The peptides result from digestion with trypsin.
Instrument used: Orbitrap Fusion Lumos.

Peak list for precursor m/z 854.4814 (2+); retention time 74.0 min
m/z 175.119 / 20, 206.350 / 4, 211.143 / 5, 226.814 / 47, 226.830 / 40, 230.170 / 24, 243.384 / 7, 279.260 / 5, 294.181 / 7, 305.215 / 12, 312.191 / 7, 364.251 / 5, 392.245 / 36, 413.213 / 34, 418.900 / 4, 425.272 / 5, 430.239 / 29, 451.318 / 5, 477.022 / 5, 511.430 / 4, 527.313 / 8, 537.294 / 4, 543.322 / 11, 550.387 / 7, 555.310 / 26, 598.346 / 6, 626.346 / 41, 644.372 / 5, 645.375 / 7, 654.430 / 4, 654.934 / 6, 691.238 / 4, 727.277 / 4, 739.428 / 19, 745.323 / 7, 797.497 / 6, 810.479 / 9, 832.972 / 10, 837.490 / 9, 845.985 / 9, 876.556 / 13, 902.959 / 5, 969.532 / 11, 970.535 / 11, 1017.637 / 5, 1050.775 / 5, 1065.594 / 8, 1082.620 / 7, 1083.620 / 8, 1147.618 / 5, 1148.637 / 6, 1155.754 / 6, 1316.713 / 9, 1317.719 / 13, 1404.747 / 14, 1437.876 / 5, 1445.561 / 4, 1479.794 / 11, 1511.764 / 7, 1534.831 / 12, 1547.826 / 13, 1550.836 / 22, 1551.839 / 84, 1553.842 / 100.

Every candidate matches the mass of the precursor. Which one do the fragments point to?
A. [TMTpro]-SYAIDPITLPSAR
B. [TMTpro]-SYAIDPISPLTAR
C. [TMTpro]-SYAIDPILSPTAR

A, peptide [TMTpro]-SYAIDPITLPSAR. Series b and y, matched ions: 11 for A, 9 for B and 9 for C.

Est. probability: 99%
Peak labels:
b_3: 626.346
b_1: 392.245
y_4-NH3: 413.213
y_4: 430.239
b_2: 555.310
y_1: 175.119
b_4: 739.428
y_12 iso1: 1317.719
tag ion: 305.215
y_9 iso1: 970.535
y_9: 969.532
y_5: 543.322
y_12: 1316.713
y_10 iso1: 1083.620
a_2: 527.313
y_10-NH3: 1065.594
internal-PIT: 312.191
internal-PIT-H2O: 294.181
y_10: 1082.620
a_3: 598.346
a_1: 364.251
y_6: 644.372
internal-PITL: 425.272
b_2-H2O: 537.294